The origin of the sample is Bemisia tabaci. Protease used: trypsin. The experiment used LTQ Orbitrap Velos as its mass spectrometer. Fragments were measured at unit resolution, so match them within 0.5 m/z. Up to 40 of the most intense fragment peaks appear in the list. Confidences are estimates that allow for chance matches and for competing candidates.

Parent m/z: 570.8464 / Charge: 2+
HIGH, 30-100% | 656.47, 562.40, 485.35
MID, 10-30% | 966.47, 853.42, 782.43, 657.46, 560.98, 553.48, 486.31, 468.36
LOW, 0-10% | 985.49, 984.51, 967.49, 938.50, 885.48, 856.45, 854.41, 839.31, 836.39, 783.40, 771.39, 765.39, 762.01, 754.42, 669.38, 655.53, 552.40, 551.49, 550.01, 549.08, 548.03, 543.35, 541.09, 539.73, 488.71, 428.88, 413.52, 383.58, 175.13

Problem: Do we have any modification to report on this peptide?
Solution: The answer is no.

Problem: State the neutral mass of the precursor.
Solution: The neutral mass is 1139.678 Da, from (m/z − 1.00728) × 2.

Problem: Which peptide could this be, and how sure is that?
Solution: RVNDIALAIR - firm

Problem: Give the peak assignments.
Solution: 175.13 -> y1, 485.35 -> b4, 486.31 -> b4 isotope, 543.35 -> y5, 656.47 -> y6, 657.46 -> y6 isotope, 669.38 -> b6, 765.39 -> b7-NH3, 771.39 -> y7, 782.43 -> b7, 783.40 -> b7 isotope, 836.39 -> b8-NH3, 853.42 -> b8, 854.41 -> b8 isotope, 885.48 -> y8, 966.47 -> b9, 984.51 -> y9, 985.49 -> y9 isotope

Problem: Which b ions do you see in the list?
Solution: b4, b6, b7, b8 and b9.

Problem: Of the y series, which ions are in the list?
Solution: y1, y5, y6, y7, y8 and y9.

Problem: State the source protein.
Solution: Cytochrome c oxidase subunit 5A, mitochondrial (BEMITA_LOCUS11841, A0A9P0F7X4), residues 92 to 101.